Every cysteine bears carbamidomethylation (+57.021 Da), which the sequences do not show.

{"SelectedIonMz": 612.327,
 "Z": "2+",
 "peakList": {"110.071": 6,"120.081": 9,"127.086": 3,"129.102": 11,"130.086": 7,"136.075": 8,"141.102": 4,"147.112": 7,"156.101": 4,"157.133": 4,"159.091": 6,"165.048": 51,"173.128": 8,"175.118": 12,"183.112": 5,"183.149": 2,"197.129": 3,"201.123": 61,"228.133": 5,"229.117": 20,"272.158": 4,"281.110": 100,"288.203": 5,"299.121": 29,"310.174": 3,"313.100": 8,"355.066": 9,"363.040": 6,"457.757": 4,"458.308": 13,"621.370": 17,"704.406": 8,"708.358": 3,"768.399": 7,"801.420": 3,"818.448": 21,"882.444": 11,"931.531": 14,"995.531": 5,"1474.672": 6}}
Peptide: DILNM(ox)YGLLR
Conf.: very high, 99%
Close rivals: n/a
Mods: oxidation on M5; Elemental formula: C54H90N14O16S; Share of listed intensity explained: 40%; Backbone bonds with an ion: 7 of 9; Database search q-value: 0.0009; Neutral mass: 1222.639 Da; Order not fixed by the main ion series: D1-I2, G7-L8
Interpreted peaks: 136.075 imm. Y; 175.118 y1; 201.123 a2; 229.117 b2; 288.203 y2; 458.308 y4; 621.370 y5; 704.406 y6-CH4SO; 768.399 y6; 818.448 y7-CH4SO; 882.444 y7; 931.531 y8-CH4SO; 995.531 y8

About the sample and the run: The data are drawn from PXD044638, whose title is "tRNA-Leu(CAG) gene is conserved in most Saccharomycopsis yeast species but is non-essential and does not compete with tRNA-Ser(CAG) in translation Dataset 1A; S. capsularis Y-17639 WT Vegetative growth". Species of origin: Saccharomycopsis capsularis. The sample: strain: NRRL Y-17639; genotype: wild type; material: cells; medium: YPD agar; time: vegetative growth, 3 days. Proteins were cut into peptides with trypsin. The instrument in this experiment was Q Exactive. Charge deconvolution was applied to those fragments whose charge was readable.